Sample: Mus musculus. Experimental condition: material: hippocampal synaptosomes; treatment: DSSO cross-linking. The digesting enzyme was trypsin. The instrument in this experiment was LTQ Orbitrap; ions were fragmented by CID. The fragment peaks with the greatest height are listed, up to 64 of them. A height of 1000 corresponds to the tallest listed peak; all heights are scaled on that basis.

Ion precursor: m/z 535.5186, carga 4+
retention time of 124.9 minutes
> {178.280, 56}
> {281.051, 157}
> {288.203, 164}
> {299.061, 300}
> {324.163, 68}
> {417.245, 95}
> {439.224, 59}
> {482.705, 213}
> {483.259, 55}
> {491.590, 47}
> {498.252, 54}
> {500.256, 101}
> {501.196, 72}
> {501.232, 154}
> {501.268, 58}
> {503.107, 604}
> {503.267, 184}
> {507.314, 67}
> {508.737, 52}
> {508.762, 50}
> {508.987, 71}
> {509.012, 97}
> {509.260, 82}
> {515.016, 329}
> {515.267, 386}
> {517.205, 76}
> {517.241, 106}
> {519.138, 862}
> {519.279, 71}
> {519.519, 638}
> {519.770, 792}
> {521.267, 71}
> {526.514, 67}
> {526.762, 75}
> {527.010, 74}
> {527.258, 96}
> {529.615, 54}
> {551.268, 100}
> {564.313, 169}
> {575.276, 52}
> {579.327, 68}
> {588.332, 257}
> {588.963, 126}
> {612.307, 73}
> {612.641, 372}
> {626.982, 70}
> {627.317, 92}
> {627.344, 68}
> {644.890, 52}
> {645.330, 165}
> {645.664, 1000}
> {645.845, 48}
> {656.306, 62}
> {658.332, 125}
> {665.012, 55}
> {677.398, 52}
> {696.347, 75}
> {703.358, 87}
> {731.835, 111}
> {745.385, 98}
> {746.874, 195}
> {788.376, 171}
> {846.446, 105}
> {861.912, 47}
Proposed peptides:
* M(+15.99)LRTESDDLHTFLFEIR (0.99)
Mods: oxidation on M1 | Calculated mass: 2138.0466 Da | Bonds covered: 9 of 16 | Precursor neutral mass: 2138.045 Da | Residues the ladder does not order: M1-L2, R3-E5, L9-F12, I16-R17
Assigned peaks:
| m/z | ion |
|---|---|
| 288.203 | y2 |
| 417.245 | y3 |
| 564.313 | y4 |
| 677.398 | y5 |
| 588.332 | y9++ |
| 645.845 | y10++ |
| 703.358 | y11++ |
| 746.874 | y12++ |
| 498.252 | y12+++ |
| 626.982 | y15+++ |
| 324.163 | b5++ |
| 482.705 | b8++ |
| 731.835 | b12++ |
| 788.376 | b13++ |
| 861.912 | b14++ |
| 579.327 | y9-H2O++ |
| 519.519 | parent-CH4SO++++ |
| 519.770 | parent-CH4SO++++ isotope |
| 627.317 | y15+++ isotope |